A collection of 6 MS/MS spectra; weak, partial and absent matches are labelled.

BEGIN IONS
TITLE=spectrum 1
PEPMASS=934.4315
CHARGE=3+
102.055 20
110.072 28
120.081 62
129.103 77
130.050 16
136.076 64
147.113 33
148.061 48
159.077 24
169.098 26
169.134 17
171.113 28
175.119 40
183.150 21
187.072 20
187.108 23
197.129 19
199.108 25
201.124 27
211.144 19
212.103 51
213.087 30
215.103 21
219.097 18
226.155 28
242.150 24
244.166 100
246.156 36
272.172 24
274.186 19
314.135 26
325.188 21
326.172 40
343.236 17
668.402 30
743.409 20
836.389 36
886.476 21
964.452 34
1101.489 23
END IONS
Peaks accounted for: 175.119: y1 | 246.156: y2 | 836.389: y8 | 964.452: y10 | 110.072: immonium H | 136.076: immonium Y
Peptide matches:
1. GHSKSMSTSSIPNIS(+79.97)QLGAPYGASDAR with an M+2 precursor: 0.25
2. GHSKSMSTSS(+79.97)IPNISQLGAPYGASDAR with an M+2 precursor: 0.10
3. GHSKS(+79.97)MSTSSIPNISQLGAPYGASDAR with an M+2 precursor: 0.05
These differ only in where the modification sits.

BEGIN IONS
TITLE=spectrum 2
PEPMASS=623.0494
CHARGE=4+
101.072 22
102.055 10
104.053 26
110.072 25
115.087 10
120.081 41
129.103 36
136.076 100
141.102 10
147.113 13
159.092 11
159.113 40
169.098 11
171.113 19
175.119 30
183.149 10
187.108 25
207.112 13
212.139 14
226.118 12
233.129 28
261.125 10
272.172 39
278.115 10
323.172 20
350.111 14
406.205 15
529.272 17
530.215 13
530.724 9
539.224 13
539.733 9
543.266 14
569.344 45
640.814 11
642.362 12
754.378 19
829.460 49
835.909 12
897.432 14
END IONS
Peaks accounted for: 175.119: y1 | 272.172: y2 | 529.272: y4 | 642.362: y5 | 187.108: b2 | 169.098: b2-H2O | 159.113: a2 | 101.072: immonium Q | 102.055: immonium E | 120.081: immonium F
Peptide matches:
1. SVVSFAVS(+79.97)DDQKAEFGVLQEPR with an M+1 precursor: 0.30
2. SVVS(+79.97)FAVSDDQKAEFGVLQEPR with an M+1 precursor: 0.25
3. S(+79.97)VVSFAVSDDQKAEFGVLQEPR with an M+1 precursor: 0.05
These differ only in where the modification sits.

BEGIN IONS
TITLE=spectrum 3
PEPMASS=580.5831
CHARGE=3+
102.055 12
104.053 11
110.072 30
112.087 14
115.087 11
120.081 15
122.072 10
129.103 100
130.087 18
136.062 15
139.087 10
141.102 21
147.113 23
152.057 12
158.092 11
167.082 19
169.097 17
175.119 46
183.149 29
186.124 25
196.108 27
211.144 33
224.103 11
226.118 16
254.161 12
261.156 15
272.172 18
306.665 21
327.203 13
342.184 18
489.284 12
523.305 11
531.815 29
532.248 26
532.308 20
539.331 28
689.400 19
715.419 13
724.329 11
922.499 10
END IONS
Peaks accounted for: 175.119: y1 | 489.284: y4 | 689.400: y6 | 158.092: y1-NH3 | 104.053: immonium M | 112.087: immonium R-NH3
Peptide matches:
1. RT(+79.97)GTGAS(+79.97)QMSLNSLR with an M+1 precursor: 0.20
2. RTGT(+79.97)GAS(+79.97)QMSLNSLR with an M+1 precursor: 0.10
3. RT(+79.97)GT(+79.97)GASQMSLNSLR with an M+1 precursor: 0.05
These differ only in where the modification sits.

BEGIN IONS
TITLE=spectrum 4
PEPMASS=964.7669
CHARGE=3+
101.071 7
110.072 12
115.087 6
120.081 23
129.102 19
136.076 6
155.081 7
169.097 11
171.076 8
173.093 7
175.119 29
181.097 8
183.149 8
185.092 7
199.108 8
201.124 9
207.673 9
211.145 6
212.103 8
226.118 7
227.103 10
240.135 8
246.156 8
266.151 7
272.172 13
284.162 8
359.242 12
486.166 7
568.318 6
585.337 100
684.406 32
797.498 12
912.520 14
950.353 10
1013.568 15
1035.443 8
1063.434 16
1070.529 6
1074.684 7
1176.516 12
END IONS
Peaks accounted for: 175.119: y1 | 246.156: y2 | 359.242: y3 | 585.337: y5 | 684.406: y6 | 797.498: y7 | 912.520: y8 | 1013.568: y9 | 950.353: b8 | 1063.434: b9 | 1176.516: b10 | 568.318: y5-NH3 | 284.162: y5-H2O++ | 1035.443: a9 | 155.081: int AT-H2O | 173.093: int AT | 199.108: int PE-CO | 201.124: int SI | 227.103: int PE
Peptide matches:
1. DMDREESSILSGATS(+79.97)SMTDIVPELAR with an M+2 precursor: 0.30
2. DMDREESSILSGATSS(+79.97)MTDIVPELAR with an M+2 precursor: 0.20
3. DMDREESSILSGAT(+79.97)SSMTDIVPELAR with an M+2 precursor: 0.20
4. DMDREESSILS(+79.97)GATSSMTDIVPELAR with an M+2 precursor: 0.15
These differ only in where the modification sits.

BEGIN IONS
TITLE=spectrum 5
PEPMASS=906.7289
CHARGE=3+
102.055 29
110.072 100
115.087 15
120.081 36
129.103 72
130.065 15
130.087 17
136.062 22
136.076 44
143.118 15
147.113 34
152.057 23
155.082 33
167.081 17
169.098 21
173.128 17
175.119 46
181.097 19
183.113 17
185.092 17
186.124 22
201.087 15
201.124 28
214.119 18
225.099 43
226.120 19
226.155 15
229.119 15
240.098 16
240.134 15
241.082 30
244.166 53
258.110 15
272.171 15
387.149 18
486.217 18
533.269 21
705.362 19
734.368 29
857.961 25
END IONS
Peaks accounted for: 147.113: y1 | 244.166: y2 | 705.362: y6 | 225.099: b2 | 129.103: y1-H2O | 130.087: y1-NH3 | 226.155: y2-H2O | 102.055: immonium E | 110.072: immonium H | 136.076: immonium Y
Peptide matches:
1. HSVT(+79.97)APSRTSNGYDSANGEPSYNPK with an M+2 precursor: 0.25
2. HSVTAPSRTSNGYDS(+79.97)ANGEPSYNPK with an M+2 precursor: 0.10
3. HSVTAPS(+79.97)RTSNGYDSANGEPSYNPK with an M+2 precursor: 0.10
4. HSVTAPSRTS(+79.97)NGYDSANGEPSYNPK with an M+2 precursor: 0.05
These differ only in where the modification sits.

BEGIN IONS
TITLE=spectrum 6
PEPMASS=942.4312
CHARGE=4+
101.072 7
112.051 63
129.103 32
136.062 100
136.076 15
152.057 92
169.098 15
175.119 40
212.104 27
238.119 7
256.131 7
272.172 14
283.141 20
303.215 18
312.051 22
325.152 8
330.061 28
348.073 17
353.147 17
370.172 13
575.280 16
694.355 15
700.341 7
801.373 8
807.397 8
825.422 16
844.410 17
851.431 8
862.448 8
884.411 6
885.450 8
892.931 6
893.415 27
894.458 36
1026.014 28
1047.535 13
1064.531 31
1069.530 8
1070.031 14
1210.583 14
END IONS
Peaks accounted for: 175.119: y1 | 303.215: y2 | 1064.531: y9 | 1026.014: y19++ | 1069.530: y20++ | 1210.583: y23++ | 807.397: y23+++ | 825.422: b10-H3PO4 | 238.119: int ASP-H2O | 256.131: int ASP | 283.141: int APN | 370.172: int PNAS | 101.072: immonium Q | 136.076: immonium Y | 1070.031: y20++ isotope
Peptide matches:
1. KS(+79.97)QAAAASGASS(+79.97)PAPNASPAPASSAYNKPYTGDVEKR with an M+2 precursor: 0.25
2. KSQAAAAS(+79.97)GASS(+79.97)PAPNASPAPASSAYNKPYTGDVEKR with an M+2 precursor: 0.20
These differ only in where the modification sits.

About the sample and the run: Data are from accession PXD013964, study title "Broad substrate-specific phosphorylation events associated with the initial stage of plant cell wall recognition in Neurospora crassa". Sample organism: Neurospora crassa. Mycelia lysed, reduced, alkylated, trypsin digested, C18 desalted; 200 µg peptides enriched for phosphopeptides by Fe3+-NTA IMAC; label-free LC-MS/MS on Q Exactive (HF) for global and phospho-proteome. The peptides come from proteins digested with trypsin.